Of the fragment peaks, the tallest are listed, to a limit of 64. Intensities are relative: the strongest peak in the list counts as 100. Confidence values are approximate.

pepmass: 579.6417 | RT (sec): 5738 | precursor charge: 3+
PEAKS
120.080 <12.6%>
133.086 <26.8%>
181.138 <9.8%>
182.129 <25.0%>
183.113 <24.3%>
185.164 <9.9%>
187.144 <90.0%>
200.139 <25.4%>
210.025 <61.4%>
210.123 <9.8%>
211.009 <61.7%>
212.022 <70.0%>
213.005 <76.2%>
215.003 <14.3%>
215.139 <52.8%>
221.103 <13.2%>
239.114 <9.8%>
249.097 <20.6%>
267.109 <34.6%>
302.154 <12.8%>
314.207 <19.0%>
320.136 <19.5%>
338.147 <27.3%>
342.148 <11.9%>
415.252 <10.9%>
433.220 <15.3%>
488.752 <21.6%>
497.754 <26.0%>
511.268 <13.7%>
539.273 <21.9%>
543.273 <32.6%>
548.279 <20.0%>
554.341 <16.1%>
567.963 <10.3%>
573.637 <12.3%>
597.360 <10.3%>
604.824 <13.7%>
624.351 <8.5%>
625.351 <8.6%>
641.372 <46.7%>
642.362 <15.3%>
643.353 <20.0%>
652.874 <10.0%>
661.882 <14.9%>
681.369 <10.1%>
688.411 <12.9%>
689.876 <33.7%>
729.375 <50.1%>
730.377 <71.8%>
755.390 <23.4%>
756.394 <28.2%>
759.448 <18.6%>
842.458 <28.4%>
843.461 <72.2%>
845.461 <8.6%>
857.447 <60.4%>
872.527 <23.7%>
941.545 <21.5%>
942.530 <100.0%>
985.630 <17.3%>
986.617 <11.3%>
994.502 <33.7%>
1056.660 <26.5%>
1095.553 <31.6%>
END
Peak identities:
- y1 +R(+6.02), 181.138
- y4 +PYI, 554.341
- y5 +S, 641.372
- y6 +D, 756.394
- y7 +T, 857.447
- y8 +H, 994.502
- y8++, 497.754
- y9 +T, 1095.553
- y9++, 548.279
- y10++ +I, 604.824
- y12++ +GL, 689.876
- y13++ +M, 755.390
- b6, 642.362
- y8-H2O++, 488.752
- y9-H2O++, 539.273
- y12-NH3++, 681.369
- b2-H2O, 210.123
- b3-NH3, 342.148
- b5-H2O, 511.268
- b6-H2O, 624.351
- a2, 200.139
- precursor-H2O+++, 573.637
- internal-MGL, 302.154
Peptide: QVMGLITHTDSPYIR(+6.02), near certain
Modifications: a heavy SILAC label on R15
Precursor mass error: +0.6 ppm
Bonds covered: 10 of 14
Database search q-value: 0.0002
Protein match: Pre-mRNA-splicing factor 38B (PRPF38B, Q5VTL8)
Neutral mass: 1735.903 Da
Order not shown by the fragments: Q1-V2, G4-L5, P12-I14

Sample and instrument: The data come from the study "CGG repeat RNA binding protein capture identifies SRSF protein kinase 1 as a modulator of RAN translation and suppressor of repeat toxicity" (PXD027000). Species of origin: Homo sapiens. Triplex SILAC HEK293T, PP7-tagged RNA baits captured with PCP-3xFLAG on M2 FLAG beads; on-bead DTT reduction and trypsin digestion; 50 cm PepMap C18 nano-LC, 180 min gradient; Orbitrap Fusion. Sample conditions: strain: HEK293T; material: cells; extract: FLAG pull-down of PP7-tagged RNA. Proteins were subjected to digestion with trypsin. The instrument was Orbitrap Fusion, and the fragmentation method was HCD.